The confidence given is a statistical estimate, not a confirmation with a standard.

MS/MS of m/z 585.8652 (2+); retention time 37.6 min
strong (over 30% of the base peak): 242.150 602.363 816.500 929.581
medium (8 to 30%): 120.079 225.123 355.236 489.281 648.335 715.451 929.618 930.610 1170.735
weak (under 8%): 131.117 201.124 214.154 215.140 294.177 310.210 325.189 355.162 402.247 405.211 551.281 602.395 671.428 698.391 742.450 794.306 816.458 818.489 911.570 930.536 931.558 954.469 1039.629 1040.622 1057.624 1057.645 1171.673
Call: IQLTLLSNIR
Confidence in the match: high
Other possibilities: none
Mods: none
Theoretical neutral mass: 1169.7132 Da
Mass error: +2.3 ppm
Share of listed intensity explained: 67%
Bonds covered: 7 of 9
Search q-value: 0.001
Order not fixed by the main ion series: N8-R10
Fragment assignments: y3 = 402.247, y4 = 489.281, y5 = 602.363, y6 = 715.451, y7 = 816.500, y8 = 929.581, y9 = 1057.645, b2 = 242.150, b3 = 355.236, y8-H2O = 911.570, y9-H2O = 1039.629, y9-NH3 = 1040.622, b2-NH3 = 225.123, a2 = 214.154, internal LS = 201.124, internal LT = 215.140

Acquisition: The sample was prepared from Schistosoma haematobium. Sample conditions: strain: Egyptian strain. The sample was digested using trypsin. Instrument = TripleTOF 5600.